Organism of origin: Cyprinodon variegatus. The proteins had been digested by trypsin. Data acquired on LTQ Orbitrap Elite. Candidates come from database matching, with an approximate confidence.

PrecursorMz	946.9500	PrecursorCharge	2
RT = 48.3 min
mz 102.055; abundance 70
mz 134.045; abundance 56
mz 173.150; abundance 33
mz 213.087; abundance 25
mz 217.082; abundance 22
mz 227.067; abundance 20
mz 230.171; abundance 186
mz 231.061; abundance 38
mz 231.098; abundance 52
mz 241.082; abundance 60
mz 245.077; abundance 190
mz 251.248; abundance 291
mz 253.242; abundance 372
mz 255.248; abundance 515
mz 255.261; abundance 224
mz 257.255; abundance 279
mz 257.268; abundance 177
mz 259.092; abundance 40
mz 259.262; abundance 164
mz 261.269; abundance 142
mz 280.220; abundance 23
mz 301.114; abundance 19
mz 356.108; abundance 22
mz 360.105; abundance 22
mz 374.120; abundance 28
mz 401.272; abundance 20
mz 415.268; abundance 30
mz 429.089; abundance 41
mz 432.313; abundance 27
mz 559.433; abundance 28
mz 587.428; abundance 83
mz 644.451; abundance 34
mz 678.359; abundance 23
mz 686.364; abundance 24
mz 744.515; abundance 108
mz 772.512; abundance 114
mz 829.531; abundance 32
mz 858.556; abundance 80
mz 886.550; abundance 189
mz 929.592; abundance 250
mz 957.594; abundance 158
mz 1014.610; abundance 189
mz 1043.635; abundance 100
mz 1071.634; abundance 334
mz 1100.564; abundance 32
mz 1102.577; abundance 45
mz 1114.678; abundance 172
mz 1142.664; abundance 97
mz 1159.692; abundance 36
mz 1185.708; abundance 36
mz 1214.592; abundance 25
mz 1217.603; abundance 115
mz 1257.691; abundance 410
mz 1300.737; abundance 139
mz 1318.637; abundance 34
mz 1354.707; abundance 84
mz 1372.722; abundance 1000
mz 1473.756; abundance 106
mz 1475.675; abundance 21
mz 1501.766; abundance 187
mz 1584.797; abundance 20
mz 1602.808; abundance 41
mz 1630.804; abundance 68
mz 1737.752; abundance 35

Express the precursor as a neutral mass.
Applying (m/z − 1.00728) × 2 yields 1891.885 Da.

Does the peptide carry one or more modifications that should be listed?
Yes - a TMT 6/10/11-plex tag on the N-terminus and a TMT 6/10/11-plex tag on K1.

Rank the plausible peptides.
[TMT6plex]-K[TMT6plex]GQGGAGGADDEEED
Estimated probability: 99%
Could also be: none close

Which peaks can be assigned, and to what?
ion	m/z
y(1)	134.045
b(1)	587.428
b(2)	644.451
b(3)	772.512
b(4)	829.531
b(5)	886.550
b(6)	957.594
b(7)	1014.610
b(8)	1071.634
b(9)	1142.664
b(10)	1257.691
b(11)	1372.722
b(12)	1501.766
b(13)	1630.804
y(2)-H2O	245.077
y(3)-H2O	374.120
b(11)-H2O	1354.707
b(11)-NH3(2+)	678.359
a(1)	559.433
a(3)	744.515
a(5)	858.556
a(6)	929.592
a(8)	1043.635
a(9)	1114.678
a(13)	1602.808
internal DD	231.061
internal EE-CO	231.098
internal EE-H2O	241.082
internal EE	259.092
internal GGAD	301.114
internal DDE	360.105
imm E	102.055
tag ion	230.171

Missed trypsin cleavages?
1 found, after K1.

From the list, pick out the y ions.
y1.

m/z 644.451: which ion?
m/z 644.451: b(2), the first 2 residues (KG), charge 1+.